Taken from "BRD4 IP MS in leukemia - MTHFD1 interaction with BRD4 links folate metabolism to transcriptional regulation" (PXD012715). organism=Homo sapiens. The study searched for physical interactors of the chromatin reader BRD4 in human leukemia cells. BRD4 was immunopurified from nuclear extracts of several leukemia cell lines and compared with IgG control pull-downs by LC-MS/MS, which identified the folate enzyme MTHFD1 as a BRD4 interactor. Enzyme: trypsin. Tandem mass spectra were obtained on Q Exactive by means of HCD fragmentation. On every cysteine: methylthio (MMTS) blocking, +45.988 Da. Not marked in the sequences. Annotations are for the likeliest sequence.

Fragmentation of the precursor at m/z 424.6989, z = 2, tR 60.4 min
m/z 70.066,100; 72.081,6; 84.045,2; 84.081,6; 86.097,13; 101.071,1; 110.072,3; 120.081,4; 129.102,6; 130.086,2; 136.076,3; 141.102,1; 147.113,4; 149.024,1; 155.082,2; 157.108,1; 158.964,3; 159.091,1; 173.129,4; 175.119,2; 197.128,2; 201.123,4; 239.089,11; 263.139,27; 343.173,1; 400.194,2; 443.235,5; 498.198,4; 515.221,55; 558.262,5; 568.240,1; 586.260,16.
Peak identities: Imm-P (70.066) | b5 (515.221) | y2 (263.139) | b6 (586.260) | a6 (558.262) | Imm-F (120.081) | b5-NH3 (498.198) | b4 (400.194) | Imm-E-H2O (84.045) | b3 (343.173)
Ranked matches:
- RGEGDAPF (95%)
Mass error: +1.0 ppm | Source protein: Serine/arginine repetitive matrix protein 2 (SRRM2, Q9UQ35) | Specificity: one end was not made by the enzyme | Order not shown by the fragments: R1-E3, P7-F8